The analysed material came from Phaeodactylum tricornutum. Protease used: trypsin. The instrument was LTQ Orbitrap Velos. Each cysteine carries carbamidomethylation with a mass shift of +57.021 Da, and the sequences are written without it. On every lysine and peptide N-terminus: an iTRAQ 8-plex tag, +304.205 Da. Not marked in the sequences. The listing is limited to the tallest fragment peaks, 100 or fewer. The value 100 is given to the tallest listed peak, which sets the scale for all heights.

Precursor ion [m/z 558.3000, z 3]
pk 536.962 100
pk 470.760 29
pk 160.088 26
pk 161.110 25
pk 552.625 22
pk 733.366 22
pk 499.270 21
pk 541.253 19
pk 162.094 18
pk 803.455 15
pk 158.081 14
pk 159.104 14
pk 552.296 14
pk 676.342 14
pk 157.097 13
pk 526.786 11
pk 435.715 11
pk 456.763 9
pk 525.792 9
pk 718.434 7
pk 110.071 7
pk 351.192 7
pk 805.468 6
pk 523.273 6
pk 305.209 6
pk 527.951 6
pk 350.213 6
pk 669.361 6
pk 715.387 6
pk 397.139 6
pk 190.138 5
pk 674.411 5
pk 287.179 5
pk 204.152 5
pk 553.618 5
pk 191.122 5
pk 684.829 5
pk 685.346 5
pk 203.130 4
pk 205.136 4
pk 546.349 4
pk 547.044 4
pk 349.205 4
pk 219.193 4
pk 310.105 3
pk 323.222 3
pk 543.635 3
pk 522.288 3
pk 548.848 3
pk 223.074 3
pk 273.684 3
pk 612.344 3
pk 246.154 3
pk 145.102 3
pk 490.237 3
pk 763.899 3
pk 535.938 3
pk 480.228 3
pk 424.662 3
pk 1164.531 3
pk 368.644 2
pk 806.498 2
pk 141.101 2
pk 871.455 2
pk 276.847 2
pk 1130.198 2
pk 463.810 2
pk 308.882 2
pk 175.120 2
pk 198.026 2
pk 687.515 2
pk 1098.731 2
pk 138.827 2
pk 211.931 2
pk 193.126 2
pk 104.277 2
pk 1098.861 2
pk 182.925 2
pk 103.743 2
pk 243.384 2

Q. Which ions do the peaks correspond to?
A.
175.120 y1 +R
676.342 y6
733.366 y7 +G
435.715 y8^2 +H
546.349 b2 +LQ
674.411 b3 +Q
803.455 b4 +E
470.760 b5^2 +H
499.270 b6^2 +G
612.344 y6-64
669.361 y7-64
536.962 parent-64^3
552.296 parent-18^3
552.625 parent-17^3
110.071 immonium H
305.209 cleaved tag

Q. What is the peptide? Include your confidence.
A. LQQEHGPVGM[Oxidation]TR (confidence 0.99)

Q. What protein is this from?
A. Conserved oligomeric Golgi complex subunit 3 C-terminal domain-containing protein (PTTT1_LOCUS27978, A0A8J9S911), residues 347 to 358.

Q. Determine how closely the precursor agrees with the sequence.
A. The calculated m/z equals 558.2963; accordingly, the error equals +6.7 ppm.

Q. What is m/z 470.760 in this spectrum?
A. m/z 470.760 corresponds to b5^2, i.e. the first 5 residues (LQQEH), charge 2+.